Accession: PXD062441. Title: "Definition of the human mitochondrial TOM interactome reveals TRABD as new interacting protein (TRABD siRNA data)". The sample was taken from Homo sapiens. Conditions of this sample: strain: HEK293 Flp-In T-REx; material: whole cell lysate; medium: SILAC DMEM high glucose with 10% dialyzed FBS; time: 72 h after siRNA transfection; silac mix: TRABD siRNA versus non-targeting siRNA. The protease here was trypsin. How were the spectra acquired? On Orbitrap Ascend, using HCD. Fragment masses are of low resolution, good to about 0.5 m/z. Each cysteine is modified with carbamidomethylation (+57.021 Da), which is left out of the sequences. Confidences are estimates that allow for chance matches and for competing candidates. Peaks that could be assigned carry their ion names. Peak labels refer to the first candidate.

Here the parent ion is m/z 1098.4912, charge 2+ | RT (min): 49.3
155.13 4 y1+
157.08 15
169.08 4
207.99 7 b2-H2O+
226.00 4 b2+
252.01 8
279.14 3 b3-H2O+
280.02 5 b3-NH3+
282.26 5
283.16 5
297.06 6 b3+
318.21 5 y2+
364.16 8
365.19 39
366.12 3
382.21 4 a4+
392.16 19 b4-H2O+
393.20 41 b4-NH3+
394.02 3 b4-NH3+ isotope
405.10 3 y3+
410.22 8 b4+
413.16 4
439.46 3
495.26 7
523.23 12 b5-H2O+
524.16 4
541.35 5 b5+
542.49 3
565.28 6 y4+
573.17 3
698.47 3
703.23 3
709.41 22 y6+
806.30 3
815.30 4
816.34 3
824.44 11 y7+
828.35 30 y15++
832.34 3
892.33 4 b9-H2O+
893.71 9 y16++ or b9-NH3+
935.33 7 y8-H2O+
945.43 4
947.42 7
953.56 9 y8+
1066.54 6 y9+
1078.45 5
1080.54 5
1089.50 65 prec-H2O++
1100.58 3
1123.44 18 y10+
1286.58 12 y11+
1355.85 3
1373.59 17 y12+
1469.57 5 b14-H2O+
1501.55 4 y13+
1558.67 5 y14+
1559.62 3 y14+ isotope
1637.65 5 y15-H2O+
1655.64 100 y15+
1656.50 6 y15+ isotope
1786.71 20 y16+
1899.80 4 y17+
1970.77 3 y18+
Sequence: QPAIMPGQSYGLEDGSCSYK[Label:13C(6)15N(2)]
Probability: 0.99
Explained intensity: 76% | Bond coverage: 17 of 19 | Species: Homo sapiens | Neutral mass: 2194.968 Da